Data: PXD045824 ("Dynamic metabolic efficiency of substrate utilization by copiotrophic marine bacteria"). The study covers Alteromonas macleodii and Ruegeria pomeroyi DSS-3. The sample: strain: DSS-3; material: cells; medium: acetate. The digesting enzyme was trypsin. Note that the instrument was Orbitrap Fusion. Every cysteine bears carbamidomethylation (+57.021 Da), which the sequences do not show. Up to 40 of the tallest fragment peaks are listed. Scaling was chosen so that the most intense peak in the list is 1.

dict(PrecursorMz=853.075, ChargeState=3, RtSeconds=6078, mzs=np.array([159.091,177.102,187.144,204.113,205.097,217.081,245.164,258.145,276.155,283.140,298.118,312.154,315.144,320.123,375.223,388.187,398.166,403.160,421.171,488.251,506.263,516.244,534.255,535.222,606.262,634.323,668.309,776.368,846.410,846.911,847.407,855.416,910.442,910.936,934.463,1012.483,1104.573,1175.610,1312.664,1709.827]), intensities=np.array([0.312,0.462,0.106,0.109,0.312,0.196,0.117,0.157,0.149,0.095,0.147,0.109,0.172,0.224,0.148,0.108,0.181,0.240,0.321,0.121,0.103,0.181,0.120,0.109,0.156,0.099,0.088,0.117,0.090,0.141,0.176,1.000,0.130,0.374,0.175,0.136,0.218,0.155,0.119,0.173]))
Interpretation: GFDTLWQPGQDHAGIATQMQVEK (0.98)
Modifications: none
Theoretical neutral mass: 2556.2067 Da
Stretches of unproven order: G1-F2, W6-Q7, P8-D11, G14-I15, A16-Q18, M19-Q20, E22-K23
What each peak is:
- 159.091: immonium W
- 177.102: a2+
- 205.097: b2+
- 217.081: int DT
- 258.145: y2-H2O+
- 276.155: y2+
- 283.140: int QPG
- 315.144: int WQ
- 320.123: b3+
- 375.223: y3+
- 398.166: int PGQD
- 403.160: b4-H2O+
- 421.171: b4+
- 506.263: a5+
- 516.244: b5-H2O+
- 534.255: b5+
- 535.222: int PGQDH
- 606.262: int PGQDHA
- 634.323: y5+
- 847.407: prec-NH3+++
- 855.416: y16++
- 910.442: y17-H2O++
- 910.936: y17-NH3++
- 934.463: y8+
- 1012.483: y18++
- 1104.573: y10+
- 1175.610: y11+
- 1312.664: y12+
- 1709.827: y16+